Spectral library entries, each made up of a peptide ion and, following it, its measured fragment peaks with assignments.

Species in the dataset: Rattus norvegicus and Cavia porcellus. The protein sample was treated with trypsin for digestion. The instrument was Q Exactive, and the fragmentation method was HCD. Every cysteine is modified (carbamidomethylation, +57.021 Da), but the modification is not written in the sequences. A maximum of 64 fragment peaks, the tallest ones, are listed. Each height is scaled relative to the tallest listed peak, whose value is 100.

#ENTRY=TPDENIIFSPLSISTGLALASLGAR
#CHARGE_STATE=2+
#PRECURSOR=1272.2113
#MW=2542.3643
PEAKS
175.120 = 18 = y1
183.077 = 7
183.150 = 11 = int(PL-CO)
186.076 = 15
197.129 = 8
199.108 = 8 = b2
200.104 = 31
200.141 = 7 = int(NI-CO)
204.087 = 48
211.145 = 11 = int(PL)
213.088 = 20 = int(PD)
226.119 = 8
228.135 = 8 = int(NI)
244.094 = 12 = int(EN)
274.093 = 37
284.162 = 8
313.189 = 23
314.136 = 14 = b3
334.114 = 10
341.219 = 11 = int(NII)
342.131 = 25 = int(PDE)
357.178 = 7 = int(ENI)
366.140 = 14
416.262 = 7 = y4
443.178 = 13 = b4
456.174 = 34 = int(PDEN)
503.298 = 11 = y5
524.243 = 7
539.210 = 16 = b5-H2O
540.195 = 17 = b5-NH3
541.265 = 16
551.250 = 7
552.234 = 7
557.222 = 39 = b5
558.218 = 11
569.255 = 27 = int(PDENI)
574.334 = 9 = y6
625.284 = 18
642.310 = 24 = a6
652.295 = 17 = b6-H2O
653.277 = 13 = b6-NH3
670.305 = 32 = b6
687.412 = 8 = y7
694.340 = 8
738.369 = 7
758.468 = 13
765.379 = 8 = b7-H2O
766.369 = 8 = b7-NH3
783.388 = 9 = b7
813.396 = 8
928.560 = 11 = y10
1029.604 = 10 = y11
1116.640 = 37 = y12
1229.727 = 13 = y13
1316.762 = 19 = y14
1508.858 = 7
1509.860 = 8 = y16-NH3
1526.899 = 100 = y16
1596.917 = 7 = y17-NH3
1609.793 = 8
1610.779 = 9
1613.930 = 56 = y17
1761.001 = 58 = y18
1874.094 = 32 = y19
How sure: 0.90

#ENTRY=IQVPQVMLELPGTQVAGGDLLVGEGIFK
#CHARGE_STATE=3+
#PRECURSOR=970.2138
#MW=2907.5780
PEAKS
200.141 = 14
201.125 = 25
211.146 = 21
212.104 = 15
215.141 = 18
217.136 = 17
225.125 = 18 = b2-NH3
226.120 = 71
228.136 = 23 = int(VAG)
233.166 = 16
238.120 = 38 = int(PGT-H2O)
242.152 = 100 = b2
243.132 = 25
244.095 = 21 = int(GEG)
245.132 = 16
256.131 = 23 = int(PGT)
273.159 = 16
294.184 = 53 = y2
301.117 = 14 = int(AGGD)
325.189 = 93 = int(QVP)
341.222 = 32 = b3
343.163 = 19 = int(GGDL)
366.179 = 33
371.197 = 16
384.190 = 56 = int(PGTQ)
410.205 = 34
456.229 = 46 = int(PQVM)
464.291 = 49 = y4
477.249 = 18
483.259 = 23 = int(PGTQV)
513.274 = 16
555.302 = 18
566.333 = 16 = b5
569.321 = 31 = int(PQVML)
586.333 = 15
591.296 = 21
593.329 = 18 = y5
650.357 = 96 = y6
665.401 = 21 = b6
698.362 = 61 = int(PQVMLE)
749.427 = 56 = y7
768.407 = 17
783.349 = 26
796.443 = 18 = b7
797.442 = 25
811.448 = 69
819.411 = 21
862.514 = 27 = y8
896.448 = 15
910.515 = 18
932.483 = 24
975.613 = 25 = y9
1038.573 = 31 = b9
1043.545 = 25
1045.573 = 25
1090.622 = 16 = y10
1147.656 = 30 = y11
1151.649 = 23 = b10
1177.655 = 18
1204.672 = 64 = y12
1275.707 = 70 = y13
1294.665 = 15
1374.773 = 23 = y14
1375.759 = 17
How sure: 0.99

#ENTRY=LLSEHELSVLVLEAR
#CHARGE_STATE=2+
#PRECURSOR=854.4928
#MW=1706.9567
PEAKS
120.081 = 100
129.103 = 92
130.087 = 28
136.076 = 75
147.113 = 41
157.134 = 21
158.093 = 13 = y1-NH3
159.092 = 13
169.098 = 12
171.114 = 16
173.129 = 16
175.120 = 54 = y1
183.150 = 14
185.129 = 24
185.166 = 12
187.145 = 14
191.119 = 17
195.076 = 12
197.129 = 20
199.108 = 23
199.181 = 27 = a2
200.140 = 12
201.124 = 20
212.104 = 50
213.088 = 12
215.140 = 23
219.114 = 18
226.120 = 18
226.155 = 20
227.103 = 34
227.177 = 18 = b2
228.136 = 12
235.119 = 20
240.136 = 16
242.151 = 13
243.134 = 21
246.157 = 32 = y2
249.099 = 16
258.147 = 18
267.110 = 26
268.167 = 38
286.178 = 12
294.183 = 21
298.178 = 15
325.188 = 16
340.192 = 14
354.141 = 14 = int(SEH)
369.218 = 20
380.169 = 16
440.257 = 20
511.293 = 18
552.320 = 13 = b10-H2O++
587.358 = 14 = y5
645.324 = 20
700.443 = 19 = y6
709.356 = 18 = b6
715.349 = 14
786.392 = 13
824.434 = 23
886.542 = 40 = y8
945.472 = 19
999.627 = 46 = y9
1128.674 = 35 = y10
1265.732 = 12 = y11
How sure: 0.99

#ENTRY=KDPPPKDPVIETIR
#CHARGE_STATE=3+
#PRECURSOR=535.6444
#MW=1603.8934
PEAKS
120.082 = 12
126.056 = 14
129.103 = 81
130.087 = 8
136.077 = 13
139.087 = 6
143.119 = 9
147.114 = 13
158.094 = 8 = y1-NH3
169.135 = 22 = int(PV-CO)
171.114 = 8
173.130 = 52
175.120 = 45 = y1
185.093 = 7 = int(DP-CO)
185.166 = 7
195.114 = 9 = int(PP)
197.130 = 20 = int(PV)
199.110 = 7
201.125 = 18
209.093 = 14
213.089 = 10 = int(DP)
215.140 = 8 = int(TI)
226.121 = 26 = b2-H2O
226.156 = 18 = int(PK)
227.104 = 8 = b2-NH3
239.116 = 6
240.099 = 10
244.131 = 18 = b2
251.105 = 6
288.206 = 6 = y2
304.163 = 22
323.174 = 10 = b3-H2O
323.211 = 14 = int(PPK)
329.186 = 6
341.185 = 25 = b3
352.213 = 8
353.184 = 6
389.254 = 21 = y3
420.215 = 7
420.265 = 7 = int(PPPK)
428.221 = 15
433.209 = 10
438.238 = 40 = b4
472.291 = 13
500.285 = 6 = y4-H2O
504.245 = 30
517.281 = 15 = b5-H2O
518.296 = 40 = y4
571.358 = 6
584.346 = 8 = y10++
617.330 = 31
631.383 = 75 = y5
632.871 = 35 = y11++
634.368 = 9
672.414 = 12
728.366 = 10
730.453 = 21 = y6
745.390 = 28
827.505 = 100 = y7
856.430 = 13
873.447 = 24
892.458 = 6
942.531 = 21 = y8
1167.680 = 15 = y10
How sure: 0.99